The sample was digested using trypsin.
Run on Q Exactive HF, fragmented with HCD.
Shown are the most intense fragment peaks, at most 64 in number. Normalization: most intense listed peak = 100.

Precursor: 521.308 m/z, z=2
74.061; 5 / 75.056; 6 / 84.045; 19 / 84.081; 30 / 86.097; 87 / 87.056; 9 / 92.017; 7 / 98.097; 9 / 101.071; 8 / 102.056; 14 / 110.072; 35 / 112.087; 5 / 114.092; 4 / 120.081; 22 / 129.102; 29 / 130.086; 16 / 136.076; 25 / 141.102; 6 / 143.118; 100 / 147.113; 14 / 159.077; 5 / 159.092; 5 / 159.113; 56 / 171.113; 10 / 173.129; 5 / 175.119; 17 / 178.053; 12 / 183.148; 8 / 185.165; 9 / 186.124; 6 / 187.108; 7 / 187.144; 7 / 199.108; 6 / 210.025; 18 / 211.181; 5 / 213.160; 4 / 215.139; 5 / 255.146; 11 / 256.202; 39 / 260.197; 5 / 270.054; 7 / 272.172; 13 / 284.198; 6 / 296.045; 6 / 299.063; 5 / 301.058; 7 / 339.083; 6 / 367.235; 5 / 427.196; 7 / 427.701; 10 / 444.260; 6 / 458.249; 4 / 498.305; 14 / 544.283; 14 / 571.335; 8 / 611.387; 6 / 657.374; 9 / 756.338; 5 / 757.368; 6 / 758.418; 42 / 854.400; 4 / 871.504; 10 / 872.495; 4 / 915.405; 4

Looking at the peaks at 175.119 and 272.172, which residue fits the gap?
The residue matching the gap of 97.053 is proline (P), residue mass 97.053.

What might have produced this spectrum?
[Carbamidomethyl]-ILTLGSQPR - 85%

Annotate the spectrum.
| m/z | ion |
|---|---|
| 143.12 | a1 |
| 86.10 | immonium L/I |
| 758.42 | y7 |
| 256.20 | a2 |
| 84.05 | immonium Q-NH3 |
| 175.12 | y1 |
| 544.28 | y5 |
| 272.17 | y2 |
| 255.15 | y2-NH3 |
| 871.50 | y8 |
| 171.11 | b1 |
| 657.37 | y6 |
| 101.07 | immonium Q |
| 187.14 | internal LT-CO |
| 284.20 | b2 |
| 112.09 | immonium R-NH3 |
| 74.06 | immonium T |
| 215.14 | internal LT |
| 367.24 | b3-H2O |